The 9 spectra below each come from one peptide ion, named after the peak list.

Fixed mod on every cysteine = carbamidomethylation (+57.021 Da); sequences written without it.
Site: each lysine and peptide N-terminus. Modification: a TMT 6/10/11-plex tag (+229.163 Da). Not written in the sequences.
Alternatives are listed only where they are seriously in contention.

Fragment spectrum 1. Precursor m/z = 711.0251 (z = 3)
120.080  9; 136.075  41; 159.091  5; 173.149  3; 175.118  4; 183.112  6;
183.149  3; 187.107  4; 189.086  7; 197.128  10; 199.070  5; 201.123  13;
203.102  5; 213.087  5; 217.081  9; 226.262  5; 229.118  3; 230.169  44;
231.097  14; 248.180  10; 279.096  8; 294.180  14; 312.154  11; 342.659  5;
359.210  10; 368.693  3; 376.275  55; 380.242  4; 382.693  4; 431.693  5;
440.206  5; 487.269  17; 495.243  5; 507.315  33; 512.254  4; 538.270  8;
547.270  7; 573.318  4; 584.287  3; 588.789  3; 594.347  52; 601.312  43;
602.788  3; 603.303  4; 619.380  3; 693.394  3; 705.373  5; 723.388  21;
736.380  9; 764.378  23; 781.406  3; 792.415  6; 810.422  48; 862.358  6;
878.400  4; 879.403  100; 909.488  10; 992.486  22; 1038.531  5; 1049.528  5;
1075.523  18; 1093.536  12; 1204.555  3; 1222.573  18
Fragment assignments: 376.275 -> y1, 507.315 -> y2, 594.347 -> y3, 723.388 -> y4, 810.422 -> y5, 909.488 -> y6, 1038.531 -> y7, 359.210 -> b1, 487.269 -> b2, 601.312 -> b3, 764.378 -> b4, 879.403 -> b5, 992.486 -> b6, 1093.536 -> b7, 1222.573 -> b8, 705.373 -> y4-H2O, 792.415 -> y5-H2O, 584.287 -> b3-NH3, 1075.523 -> b7-H2O, 1204.555 -> b8-H2O, 573.318 -> a3, 736.380 -> a4, 187.107 -> internal-VS, 189.086 -> internal-SE-CO, 199.070 -> internal-SE-H2O, 201.123 -> internal-DL-CO, 203.102 -> internal-TE-CO, 213.087 -> internal-TE-H2O, 217.081 -> internal-SE, 229.118 -> internal-DL, 231.097 -> internal-TE, 279.096 -> internal-YD, 136.075 -> imm(Y), 230.169 -> intact tag
Putative peptide: EQNYDLTEVSESMK (very strong)

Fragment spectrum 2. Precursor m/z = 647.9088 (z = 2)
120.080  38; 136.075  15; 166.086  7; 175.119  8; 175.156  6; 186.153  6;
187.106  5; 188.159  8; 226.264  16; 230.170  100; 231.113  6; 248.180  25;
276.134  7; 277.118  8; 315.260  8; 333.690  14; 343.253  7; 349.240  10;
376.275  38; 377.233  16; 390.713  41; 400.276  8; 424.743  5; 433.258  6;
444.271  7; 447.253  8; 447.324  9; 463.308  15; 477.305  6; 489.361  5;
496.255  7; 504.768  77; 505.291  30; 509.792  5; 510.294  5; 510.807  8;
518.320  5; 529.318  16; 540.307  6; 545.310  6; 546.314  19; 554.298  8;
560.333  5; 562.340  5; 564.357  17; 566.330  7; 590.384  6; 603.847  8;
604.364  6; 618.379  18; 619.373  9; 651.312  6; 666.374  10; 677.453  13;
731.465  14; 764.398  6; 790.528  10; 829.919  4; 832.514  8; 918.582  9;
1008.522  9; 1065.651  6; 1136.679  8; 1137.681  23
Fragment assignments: 376.275 -> y1, 463.308 -> y2, 564.357 -> y3, 790.528 -> y5, 918.582 -> y6, 377.233 -> b1, 505.291 -> b2, 618.379 -> b3, 731.465 -> b4, 832.514 -> b5, 349.240 -> a1, 477.305 -> a2, 590.384 -> a3, 120.080 -> imm(F), 230.170 -> intact tag
Putative peptide: FQLLTSK (very strong)

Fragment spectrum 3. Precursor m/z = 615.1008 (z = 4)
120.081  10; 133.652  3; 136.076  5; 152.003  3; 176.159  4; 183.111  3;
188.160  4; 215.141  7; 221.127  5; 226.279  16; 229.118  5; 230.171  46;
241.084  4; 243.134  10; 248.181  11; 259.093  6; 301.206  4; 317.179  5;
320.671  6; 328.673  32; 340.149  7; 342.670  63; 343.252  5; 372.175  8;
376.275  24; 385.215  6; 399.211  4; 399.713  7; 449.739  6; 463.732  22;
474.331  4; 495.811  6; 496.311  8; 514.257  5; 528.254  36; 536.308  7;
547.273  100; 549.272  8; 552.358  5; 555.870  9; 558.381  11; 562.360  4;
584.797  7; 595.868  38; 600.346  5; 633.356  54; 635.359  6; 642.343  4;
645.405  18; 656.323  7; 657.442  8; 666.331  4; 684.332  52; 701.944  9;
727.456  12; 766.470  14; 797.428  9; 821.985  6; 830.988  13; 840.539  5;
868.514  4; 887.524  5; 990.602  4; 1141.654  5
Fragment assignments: 376.275 -> y1, 536.308 -> y2, 633.356 -> y3, 317.179 -> y3(2+), 990.602 -> y4, 495.811 -> y4(2+), 552.358 -> y5(2+), 595.868 -> y6(2+), 645.405 -> y7(2+), 701.944 -> y8(2+), 766.470 -> y9(2+), 830.988 -> y10(2+), 887.524 -> y11(2+), 301.206 -> b1, 547.273 -> b3, 684.332 -> b4, 342.670 -> b4(2+), 399.211 -> b5(2+), 463.732 -> b6(2+), 528.254 -> b7(2+), 584.797 -> b8(2+), 821.985 -> y10-H2O(2+), 666.331 -> b4-H2O, 215.141 -> internal-IE-CO, 243.134 -> internal-IE, 259.093 -> internal-EE, 372.175 -> internal-IEE, 558.381 -> internal-SLK, 230.171 -> intact tag, 496.311 -> y4(2+) M+1
Putative peptide: AMDHIEELVSLKPCK (very strong)

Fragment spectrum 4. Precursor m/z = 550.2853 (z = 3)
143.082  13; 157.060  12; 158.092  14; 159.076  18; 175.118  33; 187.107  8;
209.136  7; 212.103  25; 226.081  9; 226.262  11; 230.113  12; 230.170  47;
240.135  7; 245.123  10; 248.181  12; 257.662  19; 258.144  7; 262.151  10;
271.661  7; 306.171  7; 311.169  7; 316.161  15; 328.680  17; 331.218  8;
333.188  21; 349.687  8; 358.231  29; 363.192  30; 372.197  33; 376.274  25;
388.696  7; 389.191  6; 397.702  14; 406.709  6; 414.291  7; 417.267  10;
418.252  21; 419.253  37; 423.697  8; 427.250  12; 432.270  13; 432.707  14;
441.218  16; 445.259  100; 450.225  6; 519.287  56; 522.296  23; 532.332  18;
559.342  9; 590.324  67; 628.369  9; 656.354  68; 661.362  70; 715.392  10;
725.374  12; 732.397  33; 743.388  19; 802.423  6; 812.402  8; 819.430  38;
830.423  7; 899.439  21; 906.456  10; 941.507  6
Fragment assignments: 175.118 -> y1, 262.151 -> y2, 333.188 -> y3, 519.287 -> y5, 590.324 -> y6, 661.362 -> y7, 732.397 -> y8, 819.430 -> y9, 906.456 -> y10, 358.231 -> b1, 445.259 -> b2, 656.354 -> b4, 743.388 -> b5, 830.423 -> b6, 158.092 -> y1-NH3, 245.123 -> y2-NH3, 316.161 -> y3-NH3, 427.250 -> b2-H2O, 725.374 -> b5-H2O, 812.402 -> b6-H2O, 899.439 -> b7-H2O, 417.267 -> a2, 715.392 -> a5, 802.423 -> a6, 143.082 -> internal-AA, 159.076 -> internal-SA, 187.107 -> internal-SV, 212.103 -> internal-PN, 230.113 -> internal-SAA, 240.135 -> internal-ASV-H2O, 258.144 -> internal-ASV, 230.170 -> intact tag
Putative peptide: QSPNSSSAAASVASR (very strong)

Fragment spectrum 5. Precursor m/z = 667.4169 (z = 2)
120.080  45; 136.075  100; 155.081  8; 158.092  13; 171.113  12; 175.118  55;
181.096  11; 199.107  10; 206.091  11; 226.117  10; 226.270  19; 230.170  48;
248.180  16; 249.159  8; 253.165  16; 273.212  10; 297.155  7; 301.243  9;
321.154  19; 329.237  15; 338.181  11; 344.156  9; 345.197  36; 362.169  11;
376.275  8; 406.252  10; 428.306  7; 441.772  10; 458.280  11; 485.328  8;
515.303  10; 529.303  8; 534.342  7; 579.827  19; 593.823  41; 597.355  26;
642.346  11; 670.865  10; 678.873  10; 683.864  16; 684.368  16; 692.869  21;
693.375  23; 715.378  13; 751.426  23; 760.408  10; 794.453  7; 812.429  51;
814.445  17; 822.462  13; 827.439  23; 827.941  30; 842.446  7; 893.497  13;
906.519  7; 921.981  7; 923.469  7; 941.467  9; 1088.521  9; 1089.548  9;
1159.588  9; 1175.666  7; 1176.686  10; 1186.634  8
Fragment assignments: 376.275 -> y1, 534.342 -> y3, 906.519 -> y7, 329.237 -> b1, 428.306 -> b2, 485.328 -> b3, 301.243 -> a1, 230.170 -> intact tag
Putative peptide: VVGLAMGTK (strong)

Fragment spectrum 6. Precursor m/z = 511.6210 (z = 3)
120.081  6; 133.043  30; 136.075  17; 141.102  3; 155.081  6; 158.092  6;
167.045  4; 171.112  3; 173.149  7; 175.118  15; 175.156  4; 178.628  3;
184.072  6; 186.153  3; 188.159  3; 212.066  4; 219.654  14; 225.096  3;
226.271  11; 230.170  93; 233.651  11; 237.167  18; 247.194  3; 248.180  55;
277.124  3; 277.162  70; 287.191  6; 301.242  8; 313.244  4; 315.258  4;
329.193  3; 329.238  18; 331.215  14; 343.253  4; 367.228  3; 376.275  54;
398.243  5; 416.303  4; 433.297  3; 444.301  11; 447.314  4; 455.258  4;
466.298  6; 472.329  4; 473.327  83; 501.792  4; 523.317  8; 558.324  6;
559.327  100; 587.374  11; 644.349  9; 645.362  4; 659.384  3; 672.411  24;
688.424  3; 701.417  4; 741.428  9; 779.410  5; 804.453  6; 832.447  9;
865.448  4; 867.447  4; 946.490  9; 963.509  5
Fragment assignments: 376.275 -> y1, 473.327 -> y2, 237.167 -> y2(2+), 587.374 -> y3, 701.417 -> y4, 331.215 -> b1, 444.301 -> b2, 559.327 -> b3, 672.411 -> b4, 832.447 -> b5, 946.490 -> b6, 416.303 -> a2, 133.043 -> imm(C(cam)), 230.170 -> intact tag
Putative peptide: TIDLCNNPK (very strong)

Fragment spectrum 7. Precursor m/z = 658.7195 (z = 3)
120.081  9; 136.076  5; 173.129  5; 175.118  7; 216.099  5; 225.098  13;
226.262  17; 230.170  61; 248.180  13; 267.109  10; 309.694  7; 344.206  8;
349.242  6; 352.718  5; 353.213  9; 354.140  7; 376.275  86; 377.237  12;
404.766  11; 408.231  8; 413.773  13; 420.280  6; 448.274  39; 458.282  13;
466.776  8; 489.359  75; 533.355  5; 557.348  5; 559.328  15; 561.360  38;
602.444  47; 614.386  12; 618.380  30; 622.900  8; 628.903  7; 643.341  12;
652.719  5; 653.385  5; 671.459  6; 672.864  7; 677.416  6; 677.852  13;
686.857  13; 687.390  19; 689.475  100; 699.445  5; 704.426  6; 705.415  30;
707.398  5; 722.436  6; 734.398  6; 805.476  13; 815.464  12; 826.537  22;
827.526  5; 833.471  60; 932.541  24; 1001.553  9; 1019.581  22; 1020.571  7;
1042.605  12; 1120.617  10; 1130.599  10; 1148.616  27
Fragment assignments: 376.275 -> y1, 489.359 -> y2, 602.444 -> y3, 689.475 -> y4, 826.537 -> y5, 413.773 -> y5(2+), 1042.605 -> y7, 707.398 -> y11(2+), 377.237 -> b1, 448.274 -> b2, 561.360 -> b3, 618.380 -> b4, 705.415 -> b5, 833.471 -> b6, 932.541 -> b7, 1019.581 -> b8, 1148.616 -> b9, 643.341 -> b10(2+), 686.857 -> b11(2+), 671.459 -> y4-H2O, 404.766 -> y5-H2O(2+), 815.464 -> b6-H2O, 1001.553 -> b8-H2O, 1130.599 -> b9-H2O, 677.852 -> b11-H2O(2+), 734.398 -> b12-H2O(2+), 349.242 -> a1, 420.280 -> a2, 677.416 -> a5, 805.476 -> a6, 1120.617 -> a9, 652.719 -> precursor-H2O(3+), 216.099 -> internal-SQ, 225.098 -> internal-HS, 267.109 -> internal-EH, 354.140 -> internal-SEH, 120.081 -> imm(F), 230.170 -> intact tag
Putative peptide: FAIGSQVSEHSIIK (very strong)

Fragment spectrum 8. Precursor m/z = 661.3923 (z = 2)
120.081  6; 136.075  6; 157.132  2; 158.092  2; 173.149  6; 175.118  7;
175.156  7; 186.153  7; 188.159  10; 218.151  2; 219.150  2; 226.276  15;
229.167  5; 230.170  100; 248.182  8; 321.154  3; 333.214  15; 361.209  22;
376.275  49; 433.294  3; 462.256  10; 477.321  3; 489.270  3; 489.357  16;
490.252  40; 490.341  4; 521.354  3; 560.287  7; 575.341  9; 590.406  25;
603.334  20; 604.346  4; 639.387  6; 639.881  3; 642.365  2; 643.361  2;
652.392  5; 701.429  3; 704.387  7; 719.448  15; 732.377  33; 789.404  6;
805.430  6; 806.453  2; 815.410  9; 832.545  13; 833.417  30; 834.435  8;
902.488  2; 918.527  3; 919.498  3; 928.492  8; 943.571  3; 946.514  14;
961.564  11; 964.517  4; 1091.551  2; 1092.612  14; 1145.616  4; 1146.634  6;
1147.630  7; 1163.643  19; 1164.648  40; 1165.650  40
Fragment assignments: 376.275 -> y1, 489.357 -> y2, 590.406 -> y3, 719.448 -> y4, 961.564 -> y6, 361.209 -> b1, 490.252 -> b2, 603.334 -> b3, 732.377 -> b4, 833.417 -> b5, 946.514 -> b6, 701.429 -> y4-H2O, 943.571 -> y6-H2O, 815.410 -> b5-H2O, 928.492 -> b6-H2O, 333.214 -> a1, 462.256 -> a2, 575.341 -> a3, 704.387 -> a4, 805.430 -> a5, 652.392 -> precursor-H2O(2+), 230.170 -> intact tag
Putative peptide: MELETIK (very strong)

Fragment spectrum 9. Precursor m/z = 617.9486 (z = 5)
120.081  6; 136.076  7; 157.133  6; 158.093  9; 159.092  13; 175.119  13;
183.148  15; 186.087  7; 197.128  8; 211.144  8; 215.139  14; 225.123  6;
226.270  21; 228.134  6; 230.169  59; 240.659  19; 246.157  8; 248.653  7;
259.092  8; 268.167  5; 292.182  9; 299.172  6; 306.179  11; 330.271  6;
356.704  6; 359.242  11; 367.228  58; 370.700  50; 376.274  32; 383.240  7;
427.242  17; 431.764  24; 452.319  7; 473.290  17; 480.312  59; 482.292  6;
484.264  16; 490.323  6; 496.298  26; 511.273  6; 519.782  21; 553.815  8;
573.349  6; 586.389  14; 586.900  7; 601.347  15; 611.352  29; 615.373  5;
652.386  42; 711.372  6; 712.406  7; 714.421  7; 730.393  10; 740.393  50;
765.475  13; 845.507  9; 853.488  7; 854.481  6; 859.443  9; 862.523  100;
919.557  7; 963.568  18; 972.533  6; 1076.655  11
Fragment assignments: 175.119 -> y1, 246.157 -> y2, 359.242 -> y3, 496.298 -> y4, 248.653 -> y4(2+), 652.386 -> y6, 765.475 -> y7, 383.240 -> y7(2+), 862.523 -> y8, 431.764 -> y8(2+), 963.568 -> y9, 482.292 -> y9(2+), 1076.655 -> y10, 367.228 -> b1, 480.312 -> b2, 240.659 -> b2(2+), 611.352 -> b3, 306.179 -> b3(2+), 740.393 -> b4, 370.700 -> b4(2+), 427.242 -> b5(2+), 484.264 -> b6(2+), 519.782 -> b7(2+), 158.093 -> y1-NH3, 845.507 -> y8-NH3, 473.290 -> y9-H2O(2+), 511.273 -> b7-NH3(2+), 452.319 -> a2, 183.148 -> internal-PL-CO, 186.087 -> internal-NA, 197.128 -> internal-LT-H2O, 211.144 -> internal-PL, 215.139 -> internal-LT, 228.134 -> internal-LN, 259.092 -> internal-EE, 268.167 -> internal-PLG, 299.172 -> internal-LNA, 601.347 -> internal-DKQ, 730.393 -> internal-DKQE, 230.169 -> intact tag
Putative peptide: HLMELNALDKQEELTPLGVHLAR (very strong)

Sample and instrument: The biological material was derived from Homo sapiens. The study examines how the kinase MST4 drives osteosarcoma cell proliferation. SaOS-2 osteosarcoma cells overexpressing MST4 were compared with empty-vector control cells (three dish replicates each) by TMT-labelled quantitative proteomics, with follow-up PRM validation and siRNA knockdown of candidate proteins. Proteins were subjected to digestion with trypsin. Precursors were fragmented using HCD; instrument: Orbitrap Fusion.